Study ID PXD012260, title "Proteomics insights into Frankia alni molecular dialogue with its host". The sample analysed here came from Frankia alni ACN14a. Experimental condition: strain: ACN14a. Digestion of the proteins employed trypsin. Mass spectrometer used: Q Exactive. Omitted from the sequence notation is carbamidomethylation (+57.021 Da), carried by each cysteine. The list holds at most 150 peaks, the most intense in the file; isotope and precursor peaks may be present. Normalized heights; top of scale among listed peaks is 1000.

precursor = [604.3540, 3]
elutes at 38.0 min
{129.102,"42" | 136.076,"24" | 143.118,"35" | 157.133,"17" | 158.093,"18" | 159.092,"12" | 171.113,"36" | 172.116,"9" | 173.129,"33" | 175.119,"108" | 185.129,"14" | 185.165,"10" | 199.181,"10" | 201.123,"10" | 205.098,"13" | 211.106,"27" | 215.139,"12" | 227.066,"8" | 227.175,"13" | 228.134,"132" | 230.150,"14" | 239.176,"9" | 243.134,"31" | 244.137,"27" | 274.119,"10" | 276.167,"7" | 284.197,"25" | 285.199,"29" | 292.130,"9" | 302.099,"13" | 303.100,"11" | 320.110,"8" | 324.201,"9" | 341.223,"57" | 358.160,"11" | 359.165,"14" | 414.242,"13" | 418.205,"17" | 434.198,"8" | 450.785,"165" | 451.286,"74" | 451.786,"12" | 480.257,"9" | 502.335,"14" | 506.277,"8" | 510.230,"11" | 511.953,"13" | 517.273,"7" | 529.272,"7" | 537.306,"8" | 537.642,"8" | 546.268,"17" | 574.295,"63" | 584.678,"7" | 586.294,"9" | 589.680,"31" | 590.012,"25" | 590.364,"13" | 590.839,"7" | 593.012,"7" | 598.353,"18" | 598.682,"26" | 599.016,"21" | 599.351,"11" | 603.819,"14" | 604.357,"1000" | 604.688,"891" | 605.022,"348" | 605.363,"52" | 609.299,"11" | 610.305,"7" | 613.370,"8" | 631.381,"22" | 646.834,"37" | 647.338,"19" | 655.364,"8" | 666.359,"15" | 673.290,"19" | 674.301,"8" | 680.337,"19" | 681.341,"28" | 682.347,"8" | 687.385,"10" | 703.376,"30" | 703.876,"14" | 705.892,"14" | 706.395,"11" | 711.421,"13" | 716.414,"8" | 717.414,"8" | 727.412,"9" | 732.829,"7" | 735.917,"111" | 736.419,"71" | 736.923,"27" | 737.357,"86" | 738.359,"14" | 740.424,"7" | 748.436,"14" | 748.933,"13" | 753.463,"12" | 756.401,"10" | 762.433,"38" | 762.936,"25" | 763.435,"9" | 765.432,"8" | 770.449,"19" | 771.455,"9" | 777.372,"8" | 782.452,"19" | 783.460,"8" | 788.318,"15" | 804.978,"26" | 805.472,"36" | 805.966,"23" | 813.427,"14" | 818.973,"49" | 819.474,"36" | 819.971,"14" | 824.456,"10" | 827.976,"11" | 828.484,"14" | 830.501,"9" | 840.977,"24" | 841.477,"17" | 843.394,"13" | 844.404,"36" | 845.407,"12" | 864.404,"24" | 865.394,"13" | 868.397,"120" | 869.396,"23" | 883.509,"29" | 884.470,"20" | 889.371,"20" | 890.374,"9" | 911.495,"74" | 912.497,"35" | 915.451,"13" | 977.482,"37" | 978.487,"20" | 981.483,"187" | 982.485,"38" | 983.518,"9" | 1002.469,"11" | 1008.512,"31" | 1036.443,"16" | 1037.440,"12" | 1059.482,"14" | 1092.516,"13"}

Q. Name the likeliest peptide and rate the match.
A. LARPTTAAELRETLLR
Reliability: secure
Next best: none

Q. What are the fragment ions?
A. a2 = 157.133, y1-NH3 = 158.093, y1 = 175.119, b2 = 185.129, b3-NH3 = 324.201, y7 2+ = 450.785, y7 2+ M+1 = 451.286, y7 2+ M+2 = 451.786, y4 = 502.335, b11 2+ = 590.839, p-H2O 3+ = 598.353, p-NH3 3+ = 598.682, p-NH3 3+ M+1 = 599.016, p-NH3 3+ M+2 = 599.351, p 3+ = 604.357, p 3+ M+1 = 604.688, p 3+ M+2 = 605.022, y5-H2O = 613.370, y5 = 631.381, b12 2+ = 655.364, y12 2+ = 687.385, b13 2+ = 705.892, b13 2+ M+1 = 706.395, b7 = 711.421, y13 2+ = 735.917, y13 2+ M+1 = 736.419, y13 2+ M+2 = 736.923, b14 2+ = 762.433, b14 2+ M+1 = 762.936, b14 2+ M+2 = 763.435, b8-NH3 = 765.432, y6-NH3 = 770.449, y6-NH3 M+1 = 771.455, b8 = 782.452, b8 M+1 = 783.460, b15 2+ = 818.973, b15 2+ M+1 = 819.474, b15 2+ M+2 = 819.971, y15-NH3 2+ = 840.977, y15-NH3 2+ M+1 = 841.477, b9 = 911.495, b9 M+1 = 912.497
Looks chimeric with: VQIMYGVGGER, 2+, precursor 604.81. Ions: b2 = 228.134, y4 = 418.205, y5 = 517.273, y6 = 574.295, y7 = 737.357, y8 = 868.397, y9 = 981.483